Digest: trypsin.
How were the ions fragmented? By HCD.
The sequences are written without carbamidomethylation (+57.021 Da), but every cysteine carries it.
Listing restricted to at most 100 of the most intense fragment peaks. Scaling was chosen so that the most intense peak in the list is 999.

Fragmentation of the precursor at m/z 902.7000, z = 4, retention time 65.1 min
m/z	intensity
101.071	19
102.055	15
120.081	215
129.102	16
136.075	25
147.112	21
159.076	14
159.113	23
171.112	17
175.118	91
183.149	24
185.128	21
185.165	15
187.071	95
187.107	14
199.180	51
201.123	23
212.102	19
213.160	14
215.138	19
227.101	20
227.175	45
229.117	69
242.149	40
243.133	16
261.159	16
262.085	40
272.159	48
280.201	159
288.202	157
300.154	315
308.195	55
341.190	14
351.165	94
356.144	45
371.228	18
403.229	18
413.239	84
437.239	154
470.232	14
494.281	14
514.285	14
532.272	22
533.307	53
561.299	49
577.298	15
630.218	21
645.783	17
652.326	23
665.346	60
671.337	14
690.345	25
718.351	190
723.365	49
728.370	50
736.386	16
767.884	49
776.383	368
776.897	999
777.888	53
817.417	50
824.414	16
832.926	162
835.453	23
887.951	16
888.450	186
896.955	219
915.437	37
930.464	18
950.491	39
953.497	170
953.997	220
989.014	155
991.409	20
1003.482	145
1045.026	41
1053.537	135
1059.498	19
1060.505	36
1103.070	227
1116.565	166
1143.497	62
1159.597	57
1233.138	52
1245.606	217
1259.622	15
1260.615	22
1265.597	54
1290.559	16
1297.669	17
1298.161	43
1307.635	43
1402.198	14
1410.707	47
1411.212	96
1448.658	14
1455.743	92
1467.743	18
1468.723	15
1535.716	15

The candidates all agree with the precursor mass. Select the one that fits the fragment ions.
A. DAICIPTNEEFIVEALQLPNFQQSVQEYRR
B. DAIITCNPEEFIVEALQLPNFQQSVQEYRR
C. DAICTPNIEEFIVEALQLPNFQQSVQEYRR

Answer: B, DAIITCNPEEFIVEALQLPNFQQSVQEYRR. Totals of matched b and y ions: 16 for A, 19 for B and 16 for C.

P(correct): 0.99
Peak identities: {"101.071": "immonium Q", "102.055": "immonium E", "120.081": "immonium F", "136.075": "immonium Y", "159.076": "a2", "159.113": "int. SV-CO", "175.118": "y1", "185.128": "int. AI", "185.165": "int. IV-CO", "187.071": "b2", "187.107": "int. SV", "199.180": "int. II-CO", "201.123": "int. VE-CO", "212.102": "int. NP", "213.160": "int. IV", "215.138": "int. IT", "227.101": "int. PE", "227.175": "int. II", "229.117": "int. VE", "242.149": "int. LQ", "261.159": "int. FI", "262.085": "int. TC", "272.159": "a3", "300.154": "b3", "356.144": "int. PEE", "413.239": "b4", "494.281": "y3", "514.285": "b5", "776.383": "y12(2+)", "824.414": "y13-NH3(2+)", "832.926": "y13(2+)", "887.951": "y14-H2O(2+)", "888.450": "y14-NH3(2+)", "896.955": "y14(2+)", "953.497": "y15(2+)", "953.997": "y15(2+) isotope", "989.014": "y16(2+)", "1045.026": "y17-NH3(2+)", "1053.537": "y17(2+)", "1103.070": "y18(2+)", "1143.497": "b10", "1233.138": "y20(2+)", "1290.559": "b11", "1297.669": "y21(2+)", "1298.161": "y21(2+) isotope", "1402.198": "y23-NH3(2+)", "1410.707": "y23(2+)", "1411.212": "y23(2+) isotope", "1467.743": "y24(2+)"}